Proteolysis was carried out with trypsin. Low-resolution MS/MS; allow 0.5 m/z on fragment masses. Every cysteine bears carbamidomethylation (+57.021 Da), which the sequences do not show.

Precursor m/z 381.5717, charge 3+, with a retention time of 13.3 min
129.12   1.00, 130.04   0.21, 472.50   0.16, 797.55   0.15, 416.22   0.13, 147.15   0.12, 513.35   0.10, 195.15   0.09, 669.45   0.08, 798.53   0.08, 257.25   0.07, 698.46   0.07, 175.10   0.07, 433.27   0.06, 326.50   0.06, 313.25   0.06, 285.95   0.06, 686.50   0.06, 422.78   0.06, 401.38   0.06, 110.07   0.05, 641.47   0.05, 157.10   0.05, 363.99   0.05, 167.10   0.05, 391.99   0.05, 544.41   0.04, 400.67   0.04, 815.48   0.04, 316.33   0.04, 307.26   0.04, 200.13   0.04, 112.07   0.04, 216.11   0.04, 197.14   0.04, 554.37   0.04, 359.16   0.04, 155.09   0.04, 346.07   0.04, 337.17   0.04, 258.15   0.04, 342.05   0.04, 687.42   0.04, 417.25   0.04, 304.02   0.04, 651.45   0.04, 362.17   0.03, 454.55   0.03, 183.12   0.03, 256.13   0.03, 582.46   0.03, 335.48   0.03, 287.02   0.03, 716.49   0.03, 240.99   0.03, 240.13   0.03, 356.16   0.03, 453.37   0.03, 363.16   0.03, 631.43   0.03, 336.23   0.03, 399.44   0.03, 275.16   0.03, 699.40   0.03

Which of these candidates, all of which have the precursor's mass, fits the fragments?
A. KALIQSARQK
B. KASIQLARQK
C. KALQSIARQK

A fits best.

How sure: 98%
Annotated peaks: y1-H2O (129.12), y8(2+) (472.50), y7(2+) (416.22), y1 (147.15), b3 (313.25), b6 (641.47), b2 (200.13), b5 (554.37), y2 (275.16)